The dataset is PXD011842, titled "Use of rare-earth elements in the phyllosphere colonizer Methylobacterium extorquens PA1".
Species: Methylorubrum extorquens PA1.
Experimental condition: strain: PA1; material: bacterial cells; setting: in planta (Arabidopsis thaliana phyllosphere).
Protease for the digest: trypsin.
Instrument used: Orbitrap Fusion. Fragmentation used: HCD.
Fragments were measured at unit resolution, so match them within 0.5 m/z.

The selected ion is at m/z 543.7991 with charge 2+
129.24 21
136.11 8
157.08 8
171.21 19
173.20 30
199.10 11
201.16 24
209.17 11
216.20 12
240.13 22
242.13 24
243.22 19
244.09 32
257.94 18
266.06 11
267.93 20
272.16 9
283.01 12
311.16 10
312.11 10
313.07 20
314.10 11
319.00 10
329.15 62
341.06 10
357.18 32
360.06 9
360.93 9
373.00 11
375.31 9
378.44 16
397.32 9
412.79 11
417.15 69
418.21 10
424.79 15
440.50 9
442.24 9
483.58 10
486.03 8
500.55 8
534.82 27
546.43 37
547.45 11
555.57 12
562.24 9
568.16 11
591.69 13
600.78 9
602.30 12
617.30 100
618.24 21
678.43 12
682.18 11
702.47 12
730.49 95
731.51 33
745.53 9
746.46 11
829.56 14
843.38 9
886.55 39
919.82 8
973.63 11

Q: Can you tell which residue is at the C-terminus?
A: Arginine (R)

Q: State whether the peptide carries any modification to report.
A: The answer is no.

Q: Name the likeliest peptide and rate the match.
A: LSGVIAEGAGGR (confidence 99%)

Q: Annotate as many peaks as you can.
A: 360.06 = y4, 417.15 = y5, 546.43 = y6, 617.30 = y7, 730.49 = y8, 829.56 = y9, 886.55 = y10, 973.63 = y11, 201.16 = b2, 357.18 = b4, 157.08 = y1-H2O, 272.16 = y3-NH3, 240.13 = b3-H2O, 173.20 = a2, 329.15 = a4, 442.24 = a5, 534.82 = parent-H2O 2+, 418.21 = y5 M+1, 547.45 = y6 M+1, 618.24 = y7 M+1, 731.51 = y8 M+1

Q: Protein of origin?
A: MotA/TolQ/ExbB proton channel family protein (KEC54_13260, A0AAX3WLF4), residues 265 to 276; number of other genes with the same peptide: 1.

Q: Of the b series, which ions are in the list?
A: b2 and b4.

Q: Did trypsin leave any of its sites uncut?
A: Missed sites: 0.